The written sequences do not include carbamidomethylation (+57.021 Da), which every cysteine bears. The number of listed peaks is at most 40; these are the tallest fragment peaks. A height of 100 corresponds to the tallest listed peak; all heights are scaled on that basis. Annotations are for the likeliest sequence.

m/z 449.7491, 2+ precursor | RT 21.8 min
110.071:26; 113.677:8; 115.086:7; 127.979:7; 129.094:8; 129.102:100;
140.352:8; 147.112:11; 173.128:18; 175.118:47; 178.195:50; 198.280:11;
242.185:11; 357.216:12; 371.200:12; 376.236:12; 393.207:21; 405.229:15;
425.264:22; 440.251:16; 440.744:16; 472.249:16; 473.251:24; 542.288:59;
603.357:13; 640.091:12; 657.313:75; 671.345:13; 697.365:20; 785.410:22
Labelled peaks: 175.118 (y_1), 405.229 (y_3), 542.288 (y_4), 657.313 (y_5), 785.410 (y_6), 393.207 (y_6 2+), 242.185 (b_2), 357.216 (b_3), 440.744 (precursor-H2O 2+), 110.071 (imm(H))
Best match: LKDHMVR 0.99
Bonds covered: 5 of 6
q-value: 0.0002
Neutral mass: 897.484 Da
Residues the ladder does not order: M5-V6

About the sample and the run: Origin (species): Homo sapiens. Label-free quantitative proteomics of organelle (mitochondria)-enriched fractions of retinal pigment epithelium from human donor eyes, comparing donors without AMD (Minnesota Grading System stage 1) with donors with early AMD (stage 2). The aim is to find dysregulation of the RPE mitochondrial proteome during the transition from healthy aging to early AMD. Conditions of this sample: material: retinal pigment epithelium, organelle-enriched fraction; clinical group: no AMD (Minnesota Grading System stage 1). Digestion was done with trypsin. Measured on Orbitrap Fusion Lumos.